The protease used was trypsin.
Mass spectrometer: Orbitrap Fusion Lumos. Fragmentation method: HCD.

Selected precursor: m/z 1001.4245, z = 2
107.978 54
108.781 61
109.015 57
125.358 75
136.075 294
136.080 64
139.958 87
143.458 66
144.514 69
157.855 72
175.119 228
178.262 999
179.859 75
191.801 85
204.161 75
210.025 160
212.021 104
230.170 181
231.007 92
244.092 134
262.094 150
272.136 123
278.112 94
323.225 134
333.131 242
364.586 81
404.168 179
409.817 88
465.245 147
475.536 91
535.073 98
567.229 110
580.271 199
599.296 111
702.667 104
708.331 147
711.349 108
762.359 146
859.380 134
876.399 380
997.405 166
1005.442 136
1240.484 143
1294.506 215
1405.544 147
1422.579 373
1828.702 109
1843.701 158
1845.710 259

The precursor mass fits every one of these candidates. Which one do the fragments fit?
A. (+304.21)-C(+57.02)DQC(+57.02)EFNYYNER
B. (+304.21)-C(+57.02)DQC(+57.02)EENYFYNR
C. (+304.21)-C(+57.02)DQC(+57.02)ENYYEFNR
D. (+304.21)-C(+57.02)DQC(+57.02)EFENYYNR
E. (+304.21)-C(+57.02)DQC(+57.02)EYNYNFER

Choose B, (+304.21)-C(+57.02)DQC(+57.02)EENYFYNR. Matching the b and y ions to the spectrum gives 8 for A, 12 for B, 8 for C, 8 for D and 8 for E.

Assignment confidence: 99%
Ion assignments: y1 at 175.119, y4 at 599.296, y5 at 762.359, y6 at 876.399, y7 at 1005.442, y9 at 1294.506, y10 at 1422.579, b1 at 465.245, b2 at 580.271, b3 at 708.331, b5 at 997.405, b7 at 1240.484, y2-NH3 at 272.136, y6-NH3 at 859.380, y10-NH3 at 1405.544, internal DQ at 244.092, internal NY at 278.112, imm. Y at 136.075